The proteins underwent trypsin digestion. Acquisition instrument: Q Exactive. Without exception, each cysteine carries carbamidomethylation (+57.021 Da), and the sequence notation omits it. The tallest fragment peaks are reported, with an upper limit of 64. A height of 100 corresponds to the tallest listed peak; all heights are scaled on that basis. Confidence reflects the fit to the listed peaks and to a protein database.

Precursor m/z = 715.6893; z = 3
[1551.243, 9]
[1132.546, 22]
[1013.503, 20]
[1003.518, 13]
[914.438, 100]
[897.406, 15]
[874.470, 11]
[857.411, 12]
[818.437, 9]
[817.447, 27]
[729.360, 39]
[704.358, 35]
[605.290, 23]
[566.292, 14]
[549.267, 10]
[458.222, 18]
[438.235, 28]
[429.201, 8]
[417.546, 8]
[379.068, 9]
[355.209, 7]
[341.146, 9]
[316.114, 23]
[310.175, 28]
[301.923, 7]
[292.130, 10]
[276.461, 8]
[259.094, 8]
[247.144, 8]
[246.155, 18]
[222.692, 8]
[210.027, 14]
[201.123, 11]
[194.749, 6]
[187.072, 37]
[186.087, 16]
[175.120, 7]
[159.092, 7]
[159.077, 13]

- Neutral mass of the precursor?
  By the relation M = (m/z − 1.00728) × 3, M is 2144.046 Da.

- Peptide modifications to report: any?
  No, there is none to report.

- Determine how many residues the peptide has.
  19 residues long.

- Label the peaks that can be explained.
  y2 310.18, y4 438.24, y5 566.29, y6 729.36, y7 857.41, y8 914.44, y9 1013.50, b4 458.22, b5 605.29, b6 704.36, b7 817.45, b8 874.47, b9 1003.52, b10 1132.55, y5-NH3 549.27, y8-NH3 897.41, b3-H2O 341.15, int GE-CO 159.08, int GQ 186.09, int GE 187.07, int VF 247.14, int EE 259.09, int QY 292.13, int GEE 316.11

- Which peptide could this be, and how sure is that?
  DDKVFVIGEEVGQYQGAYK - 99%

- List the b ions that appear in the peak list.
  b4, b5, b6, b7, b8, b9 and b10.